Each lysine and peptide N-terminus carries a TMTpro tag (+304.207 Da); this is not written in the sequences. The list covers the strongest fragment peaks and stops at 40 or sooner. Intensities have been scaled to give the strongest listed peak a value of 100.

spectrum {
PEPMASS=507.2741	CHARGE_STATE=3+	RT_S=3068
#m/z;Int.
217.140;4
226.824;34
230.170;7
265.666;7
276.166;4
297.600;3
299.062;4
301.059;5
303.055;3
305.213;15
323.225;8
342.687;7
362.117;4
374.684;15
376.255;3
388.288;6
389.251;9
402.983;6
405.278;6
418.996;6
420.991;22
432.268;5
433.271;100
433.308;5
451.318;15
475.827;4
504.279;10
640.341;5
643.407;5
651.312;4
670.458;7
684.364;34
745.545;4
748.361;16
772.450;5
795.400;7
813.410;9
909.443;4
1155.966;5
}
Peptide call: QPLEPM[Oxidation]DITR
Certainty: 0.99
Modifications: oxidation on M6 | Elemental formula: C59[13C]7H111N15[15N]2O21S | Theoretical neutral mass: 1518.8037 Da | Precursor error: -2.1 ppm | Share of listed intensity explained: 57% | Backbone bonds with an ion: 7 of 9 | Precursor neutral mass: 1518.800 Da
Fragment annotation:
  433.271 b1+
  684.364 y6-CH4SO+
  748.361 y6+
  374.684 y6++
  305.213 cleaved tag
  504.279 y4+
  389.251 y3+
  813.410 y7-CH4SO+
  342.687 y6-CH4SO++
  405.278 a1+
  772.450 b4+
  643.407 b3+
  651.312 y5+
  276.166 y2+

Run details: Protease: trypsin. The peptides were measured on Orbitrap Fusion Lumos.